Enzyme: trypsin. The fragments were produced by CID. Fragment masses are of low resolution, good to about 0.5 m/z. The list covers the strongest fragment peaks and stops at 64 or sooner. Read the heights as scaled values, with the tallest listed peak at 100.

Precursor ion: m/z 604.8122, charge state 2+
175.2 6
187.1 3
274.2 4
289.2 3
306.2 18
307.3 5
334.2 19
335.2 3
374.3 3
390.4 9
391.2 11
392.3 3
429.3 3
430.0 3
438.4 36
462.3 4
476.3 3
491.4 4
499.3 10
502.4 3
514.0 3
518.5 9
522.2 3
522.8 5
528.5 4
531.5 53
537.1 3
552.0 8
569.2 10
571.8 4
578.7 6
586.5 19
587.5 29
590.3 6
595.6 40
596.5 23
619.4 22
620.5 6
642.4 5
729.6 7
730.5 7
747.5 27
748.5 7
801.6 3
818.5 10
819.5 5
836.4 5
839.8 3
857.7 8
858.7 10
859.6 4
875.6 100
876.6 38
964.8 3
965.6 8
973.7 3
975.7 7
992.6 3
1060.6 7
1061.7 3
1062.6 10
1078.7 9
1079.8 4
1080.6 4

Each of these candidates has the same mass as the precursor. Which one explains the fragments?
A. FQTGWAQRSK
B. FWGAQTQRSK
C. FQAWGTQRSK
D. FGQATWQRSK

Best fit: B
A count of matched b and y ions gives 8 for A, 16 for B, 9 for C and 10 for D.

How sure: 0.99
Fragment ions:
390.4: y3
518.5: y4
619.4: y5
747.5: y6
818.5: y7
875.6: y8
438.4: y8 2+
531.5: y9 2+
334.2: b2
391.2: b3
462.3: b4
590.3: b5
1062.6: b9
730.5: y6-NH3
306.2: a2
595.6: precursor-H2O 2+
392.3: b3 M+1
620.5: y5 M+1
748.5: y6 M+1
876.6: y8 M+1